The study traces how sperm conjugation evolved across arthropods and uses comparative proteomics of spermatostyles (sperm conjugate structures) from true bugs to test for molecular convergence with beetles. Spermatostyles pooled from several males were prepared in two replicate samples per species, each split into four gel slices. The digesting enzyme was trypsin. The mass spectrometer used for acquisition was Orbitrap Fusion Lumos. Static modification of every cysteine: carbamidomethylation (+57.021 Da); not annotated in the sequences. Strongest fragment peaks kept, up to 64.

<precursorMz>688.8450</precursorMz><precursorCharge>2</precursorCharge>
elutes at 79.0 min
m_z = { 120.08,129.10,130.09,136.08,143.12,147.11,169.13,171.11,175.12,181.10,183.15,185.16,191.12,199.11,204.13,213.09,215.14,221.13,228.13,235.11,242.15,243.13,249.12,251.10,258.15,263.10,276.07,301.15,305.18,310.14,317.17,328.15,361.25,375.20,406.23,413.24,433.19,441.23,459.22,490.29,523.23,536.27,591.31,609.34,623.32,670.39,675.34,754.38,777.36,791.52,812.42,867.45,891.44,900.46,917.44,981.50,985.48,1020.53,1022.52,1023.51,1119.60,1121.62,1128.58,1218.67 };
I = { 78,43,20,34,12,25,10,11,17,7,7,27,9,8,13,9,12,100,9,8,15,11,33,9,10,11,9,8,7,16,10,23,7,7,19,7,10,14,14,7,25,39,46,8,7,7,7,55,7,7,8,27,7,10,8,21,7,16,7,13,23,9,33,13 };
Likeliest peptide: TFFNLYGQTTGK (confidence 99%)
Formula: C64H93N15O19; Precursor mass error: -1.3 ppm; Share of listed intensity explained: 44%; Backbone bonds with an ion: 9 of 11; Protein match: small monomeric GTPase (g.20210, A0A1B6G229); Residues: 144-155; Precursor neutral mass: 1375.675 Da; Order not fixed by the main ion series: T1-F2, G7-Q8
Marked peaks:
| m/z | ion |
|---|---|
| 129.10 | y1-H2O+ |
| 130.09 | y1-NH3+ |
| 136.08 | Imm-Y |
| 147.11 | y1+ |
| 204.13 | y2+ |
| 221.13 | a2+ |
| 249.12 | b2+ |
| 305.18 | y3+ |
| 375.20 | int FNL |
| 406.23 | y4+ |
| 591.31 | y6+ |
| 623.32 | b5+ |
| 754.38 | y7+ |
| 867.45 | y8+ |
| 981.50 | y9+ |
| 1128.58 | y10+ |